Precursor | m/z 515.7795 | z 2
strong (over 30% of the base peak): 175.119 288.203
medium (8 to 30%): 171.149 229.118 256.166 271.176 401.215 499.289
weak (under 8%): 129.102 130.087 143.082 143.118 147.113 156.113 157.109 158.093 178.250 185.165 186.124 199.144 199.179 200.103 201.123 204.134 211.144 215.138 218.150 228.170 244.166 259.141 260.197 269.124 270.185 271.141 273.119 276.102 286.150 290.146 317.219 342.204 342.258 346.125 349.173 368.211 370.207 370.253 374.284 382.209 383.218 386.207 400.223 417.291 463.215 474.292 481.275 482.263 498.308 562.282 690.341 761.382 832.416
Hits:
1) VVAAQVNSDK (prob. 90%)
Modifications: none
Theoretical neutral mass: 1029.5455 Da
Precursor error: -1.0 ppm
Intensity explained: 14%
Protein: Flavin reductase-like, FMN-binding protein (Moth_2205, Q2RGE5)
Precursor neutral mass: 1029.544 Da
Specificity: one end was not made by the enzyme
Residues whose order the peaks leave open: S8-D9
Identified fragments:
147.113	y1 +K
349.173	y3 +SD
463.215	y4 +N
562.282	y5 +V
690.341	y6 +Q
761.382	y7 +A
832.416	y8 +A
199.144	b2 +VV
270.185	b3 +A
129.102	y1-H2O
130.087	y1-NH3
171.149	a2

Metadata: The sample was prepared from Moorella thermoacetica ATCC 39073. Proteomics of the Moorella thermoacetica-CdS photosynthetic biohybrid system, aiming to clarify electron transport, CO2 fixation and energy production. Experimental condition: strain: ATCC 39073. Proteolysis: trypsin. Setup: Orbitrap Fusion Lumos, HCD.